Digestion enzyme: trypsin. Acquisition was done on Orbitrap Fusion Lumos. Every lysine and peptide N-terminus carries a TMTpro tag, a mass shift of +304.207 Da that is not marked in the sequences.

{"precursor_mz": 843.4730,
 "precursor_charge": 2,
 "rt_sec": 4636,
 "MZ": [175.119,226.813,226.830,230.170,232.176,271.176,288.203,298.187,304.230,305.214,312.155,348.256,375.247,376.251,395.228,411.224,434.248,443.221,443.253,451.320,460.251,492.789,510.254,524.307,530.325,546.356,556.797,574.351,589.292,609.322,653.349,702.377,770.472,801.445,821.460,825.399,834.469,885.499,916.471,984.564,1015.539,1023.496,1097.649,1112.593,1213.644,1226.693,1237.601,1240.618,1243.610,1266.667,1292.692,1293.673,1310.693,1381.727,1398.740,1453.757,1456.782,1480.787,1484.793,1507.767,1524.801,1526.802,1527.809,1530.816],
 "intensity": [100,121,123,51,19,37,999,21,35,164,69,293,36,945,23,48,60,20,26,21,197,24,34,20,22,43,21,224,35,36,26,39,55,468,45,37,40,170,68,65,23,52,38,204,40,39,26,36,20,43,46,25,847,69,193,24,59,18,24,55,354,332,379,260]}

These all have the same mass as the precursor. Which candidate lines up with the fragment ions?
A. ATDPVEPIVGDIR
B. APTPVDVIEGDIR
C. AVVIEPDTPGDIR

Candidate B: APTPVDVIEGDIR.

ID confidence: 99%
Fragment annotation: 175.119 is y1 +R; 288.203 is y2 +I; 460.251 is y4 +GD; 589.292 is y5 +E; 702.377 is y6 +I; 801.445 is y7 +V; 916.471 is y8 +D; 1015.539 is y9 +V; 1112.593 is y10 +P; 556.797 is y10^2; 1213.644 is y11 +T; 1310.693 is y12 +P; 376.251 is b1 +A; 574.351 is b3 +PT; 770.472 is b5 +PV; 885.499 is b6 +D; 984.564 is b7 +V; 1097.649 is b8 +I; 1226.693 is b9 +E; 1398.740 is b11 +GD; 271.176 is y2-NH3; 443.221 is y4-NH3; 1292.692 is y12-H2O; 1293.673 is y12-NH3; 348.256 is a1; 546.356 is a3; 834.469 is p-H2O^2; 312.155 is int(PVD); 395.228 is int(PTPV); 411.224 is int(PVDV); 510.254 is int(PTPVD); 524.307 is int(PVDVI); 609.322 is int(PTPVDV); 653.349 is int(PVDVIE); 305.214 is intact tag